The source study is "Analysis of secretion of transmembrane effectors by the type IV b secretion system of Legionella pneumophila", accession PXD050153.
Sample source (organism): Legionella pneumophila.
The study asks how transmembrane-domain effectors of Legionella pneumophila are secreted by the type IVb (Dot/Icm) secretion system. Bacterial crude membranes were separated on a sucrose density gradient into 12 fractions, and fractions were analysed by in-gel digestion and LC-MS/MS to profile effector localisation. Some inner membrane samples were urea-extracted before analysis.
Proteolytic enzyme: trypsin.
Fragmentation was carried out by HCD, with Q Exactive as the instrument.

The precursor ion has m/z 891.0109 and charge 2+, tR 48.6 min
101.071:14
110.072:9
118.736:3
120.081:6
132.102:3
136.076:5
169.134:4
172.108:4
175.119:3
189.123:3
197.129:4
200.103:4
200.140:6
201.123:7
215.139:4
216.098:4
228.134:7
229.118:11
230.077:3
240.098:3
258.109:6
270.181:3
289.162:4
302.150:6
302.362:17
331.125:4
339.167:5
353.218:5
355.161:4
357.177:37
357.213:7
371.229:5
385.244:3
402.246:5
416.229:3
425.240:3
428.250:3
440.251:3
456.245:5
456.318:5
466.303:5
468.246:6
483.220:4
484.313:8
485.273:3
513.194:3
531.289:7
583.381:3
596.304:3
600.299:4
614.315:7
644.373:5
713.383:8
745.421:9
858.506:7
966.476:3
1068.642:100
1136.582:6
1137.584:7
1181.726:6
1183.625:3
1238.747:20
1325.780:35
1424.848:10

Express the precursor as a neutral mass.
The m/z less the proton mass (1.00728), all multiplied by 2, is 1780.007 Da.

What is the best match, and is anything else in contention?
VEQVSGLPLLTIEINR, 99%

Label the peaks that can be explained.
101.071 -> imm. Q; 175.119 -> y1; 197.129 -> LT-H2O internal; 200.140 -> QV-CO internal; 201.123 -> a2; 215.139 -> LT internal; 228.134 -> QV internal; 229.118 -> b2; 240.098 -> EQ-H2O internal; 258.109 -> EQ internal; 289.162 -> y2; 339.167 -> b3-H2O; 357.177 -> b3; 357.213 -> VSGL internal; 402.246 -> y3; 428.250 -> a4; 456.245 -> b4; 531.289 -> y4; 600.299 -> b6; 644.373 -> y5; 713.383 -> b7; 745.421 -> y6; 858.506 -> y7; 1068.642 -> y9; 1181.726 -> y10; 1238.747 -> y11; 1325.780 -> y12; 1424.848 -> y13